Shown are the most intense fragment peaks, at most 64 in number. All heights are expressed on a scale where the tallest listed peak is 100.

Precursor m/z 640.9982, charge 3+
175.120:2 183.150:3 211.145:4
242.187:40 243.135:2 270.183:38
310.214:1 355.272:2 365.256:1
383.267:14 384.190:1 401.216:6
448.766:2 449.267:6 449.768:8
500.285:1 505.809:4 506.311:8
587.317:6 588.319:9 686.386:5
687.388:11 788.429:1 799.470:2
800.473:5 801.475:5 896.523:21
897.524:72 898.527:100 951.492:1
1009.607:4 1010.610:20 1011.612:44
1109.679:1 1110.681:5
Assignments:
y1: 175.120
b2: 243.135
y4: 588.319
y5: 687.388
y6: 788.429
y7: 951.492
Peptide candidates:
* IEIPEPYQYTVDQK[+42.0106]R [90%]
Formula: C87H133N21O28; Monoisotopic mass: 1919.9629 Da; Intensity explained: 6%; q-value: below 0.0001; From protein: 2-oxoglutarate dehydrogenase, mitochondrial (KGD1, P20967); Taxon: Saccharomyces cerevisiae; Neutral mass: 1919.973 Da

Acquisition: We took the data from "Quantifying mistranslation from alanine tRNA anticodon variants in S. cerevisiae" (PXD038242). Taxon: Saccharomyces cerevisiae. The digestion used trypsin. Acquisition details: instrument Orbitrap Eclipse, fragmentation HCD.